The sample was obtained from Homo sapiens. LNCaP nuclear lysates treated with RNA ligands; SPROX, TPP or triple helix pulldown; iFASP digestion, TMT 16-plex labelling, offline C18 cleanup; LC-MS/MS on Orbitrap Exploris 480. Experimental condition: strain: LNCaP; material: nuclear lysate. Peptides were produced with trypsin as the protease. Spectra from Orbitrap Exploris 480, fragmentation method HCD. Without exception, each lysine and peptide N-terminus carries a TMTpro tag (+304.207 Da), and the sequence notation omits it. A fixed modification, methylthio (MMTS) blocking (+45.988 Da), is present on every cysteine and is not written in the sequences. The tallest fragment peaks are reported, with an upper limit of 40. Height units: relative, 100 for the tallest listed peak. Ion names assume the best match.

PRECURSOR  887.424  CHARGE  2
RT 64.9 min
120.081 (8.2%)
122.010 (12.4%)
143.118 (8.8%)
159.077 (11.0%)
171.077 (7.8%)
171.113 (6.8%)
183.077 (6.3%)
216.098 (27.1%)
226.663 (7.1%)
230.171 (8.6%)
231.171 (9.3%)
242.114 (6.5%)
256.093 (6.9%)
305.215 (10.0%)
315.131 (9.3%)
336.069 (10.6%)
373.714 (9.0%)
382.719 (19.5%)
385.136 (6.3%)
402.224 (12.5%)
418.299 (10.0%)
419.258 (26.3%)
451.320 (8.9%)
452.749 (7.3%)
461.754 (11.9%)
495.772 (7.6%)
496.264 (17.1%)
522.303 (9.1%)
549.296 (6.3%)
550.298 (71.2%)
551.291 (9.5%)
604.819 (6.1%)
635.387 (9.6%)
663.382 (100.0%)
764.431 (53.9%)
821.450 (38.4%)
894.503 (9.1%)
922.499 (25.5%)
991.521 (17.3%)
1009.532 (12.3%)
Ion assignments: internal AV-CO at 143.12, internal TG at 159.08, internal AV at 171.11, internal SQ at 216.10, y2 at 231.17, whole tag at 305.22, internal QAD at 315.13, internal ADC at 336.07, b1 at 419.26, a2 at 522.30, b2 at 550.30, a3 at 635.39, b3 at 663.38, b4 at 764.43, b5 at 821.45, a6 at 894.50, b6 at 922.50, b7-H2O at 991.52, b7 at 1009.53
Call: NMITGTSQADCAVL, 99%
Elemental formula: C66[13C]7H125N17[15N]2O25S3 | Calculated monoisotopic mass: 1772.8432 Da | Backbone bonds with an ion: 8 of 13 | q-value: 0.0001 | Observed mass: 1772.833 Da | Specificity: one end was not made by the enzyme | Residues the ladder does not order: Q8-A12, V13-L14